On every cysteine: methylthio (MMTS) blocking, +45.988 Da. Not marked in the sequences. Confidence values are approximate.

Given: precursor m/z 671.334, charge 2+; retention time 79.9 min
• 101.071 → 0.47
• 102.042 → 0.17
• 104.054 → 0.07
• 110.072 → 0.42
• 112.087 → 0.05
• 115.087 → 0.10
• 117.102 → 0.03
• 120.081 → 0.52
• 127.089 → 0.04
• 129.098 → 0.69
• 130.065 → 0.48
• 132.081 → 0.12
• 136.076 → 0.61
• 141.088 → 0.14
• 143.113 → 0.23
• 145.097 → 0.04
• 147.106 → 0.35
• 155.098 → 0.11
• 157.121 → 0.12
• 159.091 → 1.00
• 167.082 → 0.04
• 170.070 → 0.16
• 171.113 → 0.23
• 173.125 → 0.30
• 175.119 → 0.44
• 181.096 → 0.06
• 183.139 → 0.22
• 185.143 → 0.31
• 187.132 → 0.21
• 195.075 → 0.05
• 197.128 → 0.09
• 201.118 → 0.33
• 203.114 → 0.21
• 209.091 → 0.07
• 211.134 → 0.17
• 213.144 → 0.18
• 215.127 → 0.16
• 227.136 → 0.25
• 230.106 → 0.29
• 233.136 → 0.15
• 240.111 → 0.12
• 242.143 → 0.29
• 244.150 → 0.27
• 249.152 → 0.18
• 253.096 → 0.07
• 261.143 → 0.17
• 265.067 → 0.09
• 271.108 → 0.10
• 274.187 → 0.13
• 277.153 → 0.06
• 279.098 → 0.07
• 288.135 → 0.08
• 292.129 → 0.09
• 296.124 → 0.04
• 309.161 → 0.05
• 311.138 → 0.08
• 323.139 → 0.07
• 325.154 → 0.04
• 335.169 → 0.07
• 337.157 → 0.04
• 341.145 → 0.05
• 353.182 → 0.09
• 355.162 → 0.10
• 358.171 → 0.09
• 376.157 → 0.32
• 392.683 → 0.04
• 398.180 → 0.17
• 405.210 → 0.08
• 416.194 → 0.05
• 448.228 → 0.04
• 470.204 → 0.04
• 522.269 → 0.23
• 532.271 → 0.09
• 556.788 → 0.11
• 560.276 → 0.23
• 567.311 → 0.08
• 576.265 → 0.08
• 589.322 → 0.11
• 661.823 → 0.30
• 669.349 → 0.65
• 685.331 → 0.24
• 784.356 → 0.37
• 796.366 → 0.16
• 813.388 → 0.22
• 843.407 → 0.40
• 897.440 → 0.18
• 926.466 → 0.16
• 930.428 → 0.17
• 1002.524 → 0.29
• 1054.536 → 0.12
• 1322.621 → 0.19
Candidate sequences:
#1 WTQIQYFNNK (99%)
Mods: none
Peaks accounted for:
522.27  y4
685.33  y5
813.39  y6
926.47  y7
1054.54  y8
288.14  b2
416.19  b3
358.17  y3-NH3
796.37  y6-NH3
398.18  b3-H2O
101.07  imm(Q)
120.08  imm(F)
136.08  imm(Y)
159.09  imm(W)

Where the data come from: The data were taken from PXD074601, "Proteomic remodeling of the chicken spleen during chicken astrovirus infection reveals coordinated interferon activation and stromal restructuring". Derived from Gallus gallus. The study asks how chicken astrovirus infection, linked to white chick syndrome, changes the spleen proteome. Twenty-one-day-old specific-pathogen-free White Leghorn chickens were orally infected with the virus or given PBS, and spleens taken 4 days later were compared by label-free quantitative proteomics and integrated with earlier RNA-seq data. The sample: strain: specific-pathogen-free White Leghorn; material: spleen; time: 4 days post-infection. The protein sample was treated with trypsin for digestion. Instrument = Q Exactive.